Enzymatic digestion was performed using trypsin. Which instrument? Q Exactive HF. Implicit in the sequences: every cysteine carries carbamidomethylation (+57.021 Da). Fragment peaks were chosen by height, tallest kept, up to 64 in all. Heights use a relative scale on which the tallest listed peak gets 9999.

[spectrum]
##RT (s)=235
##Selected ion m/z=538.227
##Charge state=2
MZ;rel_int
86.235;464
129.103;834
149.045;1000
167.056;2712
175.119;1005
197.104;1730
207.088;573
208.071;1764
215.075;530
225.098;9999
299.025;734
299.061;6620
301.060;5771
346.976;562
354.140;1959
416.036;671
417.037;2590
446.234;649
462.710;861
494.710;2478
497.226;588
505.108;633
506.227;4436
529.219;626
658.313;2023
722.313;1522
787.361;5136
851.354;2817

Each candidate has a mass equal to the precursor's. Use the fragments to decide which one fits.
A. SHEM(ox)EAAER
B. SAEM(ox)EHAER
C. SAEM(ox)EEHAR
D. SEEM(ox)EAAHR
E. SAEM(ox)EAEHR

Chosen: A (SHEM(ox)EAAER).

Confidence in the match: near certain
Interpreted peaks: 225.098 b2 | 787.361 y7-CH4SO | 506.227 parent-CH4SO^2 | 851.354 y7 | 494.710 y8^2 | 658.313 y6-CH4SO | 354.140 b3 | 197.104 a2 | 722.313 y6 | 175.119 y1 | 462.710 y8-CH4SO^2 | 446.234 y4 | 529.219 parent-H2O^2 | 207.088 b2-H2O